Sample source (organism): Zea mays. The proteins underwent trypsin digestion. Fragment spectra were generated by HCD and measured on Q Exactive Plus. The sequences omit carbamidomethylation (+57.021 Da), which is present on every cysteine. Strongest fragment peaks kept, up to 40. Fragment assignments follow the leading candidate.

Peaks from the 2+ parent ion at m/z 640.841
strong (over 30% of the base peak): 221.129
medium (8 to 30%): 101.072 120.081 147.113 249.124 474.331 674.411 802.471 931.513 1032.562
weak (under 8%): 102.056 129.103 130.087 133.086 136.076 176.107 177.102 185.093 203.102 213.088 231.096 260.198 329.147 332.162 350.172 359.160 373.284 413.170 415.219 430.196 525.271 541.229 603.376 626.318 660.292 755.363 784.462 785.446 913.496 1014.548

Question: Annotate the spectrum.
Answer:
221.129: a2
1032.562: y9
249.124: b2
120.081: F immonium
674.411: y6
802.471: y7
931.513: y8
147.113: y1
101.072: Q immonium
474.331: y4
785.446: y7-NH3
231.096: internal-TE
603.376: y5
260.198: y2
203.102: internal-TE-CO
332.162: b3-H2O
129.103: y1-H2O
130.087: y1-NH3
373.284: y3
350.172: b3
213.088: internal-TE-H2O
430.196: internal-TEQA
359.160: internal-TEQ
913.496: y8-H2O
102.056: E immonium
415.219: internal-AETL
329.147: internal-EQA
784.462: y7-H2O
1014.548: y9-H2O

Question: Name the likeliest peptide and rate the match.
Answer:
1. TFTEQAETLLK, 99%

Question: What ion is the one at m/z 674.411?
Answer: The ion y6 accounts for m/z 674.411: the last 6 residues (AETLLK), charge 1+.

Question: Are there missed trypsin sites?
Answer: No site was missed.

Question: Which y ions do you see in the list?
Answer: y1, y2, y3, y4, y5, y6, y7, y8 and y9.